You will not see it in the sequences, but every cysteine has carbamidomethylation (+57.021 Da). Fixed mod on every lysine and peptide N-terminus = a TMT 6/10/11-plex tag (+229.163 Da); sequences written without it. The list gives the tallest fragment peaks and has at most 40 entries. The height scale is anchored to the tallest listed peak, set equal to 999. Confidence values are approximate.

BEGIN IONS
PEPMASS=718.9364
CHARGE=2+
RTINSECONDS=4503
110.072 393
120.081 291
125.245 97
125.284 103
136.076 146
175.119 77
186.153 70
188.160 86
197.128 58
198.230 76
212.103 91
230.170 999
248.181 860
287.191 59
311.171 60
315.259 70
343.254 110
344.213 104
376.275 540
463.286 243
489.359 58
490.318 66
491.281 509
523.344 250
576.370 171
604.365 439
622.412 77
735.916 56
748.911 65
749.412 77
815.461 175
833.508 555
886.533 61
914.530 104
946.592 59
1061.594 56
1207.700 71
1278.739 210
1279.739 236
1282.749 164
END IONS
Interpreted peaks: 376.275 = y1+, 523.344 = y2+, 622.412 = y3+, 833.508 = y5+, 946.592 = y6+, 287.191 = b1+, 344.213 = b2+, 491.281 = b3+, 604.365 = b4+, 815.461 = b6+, 914.530 = b7+, 1061.594 = b8+, 463.286 = a3+, 576.370 = a4+, 886.533 = a7+, 212.103 = int. PN, 311.171 = int. PNV, 120.081 = imm. F, 230.170 = whole tag
Shortlist:
* GGFLPNVFK (prob. 0.99)
PTMs: only the fixed ones; Chemical formula: C64[13C]8H111N13[15N]2O15; Theoretical neutral mass: 1435.8593 Da; Precursor mass error: -0.7 ppm; Backbone bonds with an ion: 7 of 8; Source protein: Carboxymuconolactone decarboxylase-like domain-containing protein (si:ch211-175m2.5, A0A8C4YWL6); Protein's organism: Gadus morhua

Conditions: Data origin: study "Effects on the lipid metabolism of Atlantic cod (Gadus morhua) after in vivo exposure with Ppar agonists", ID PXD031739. The sample under study is from Gadus morhua. Recorded for this sample: material: liver. enzyme=trypsin. Peptides were fragmented with HCD and the spectra were recorded on Q Exactive.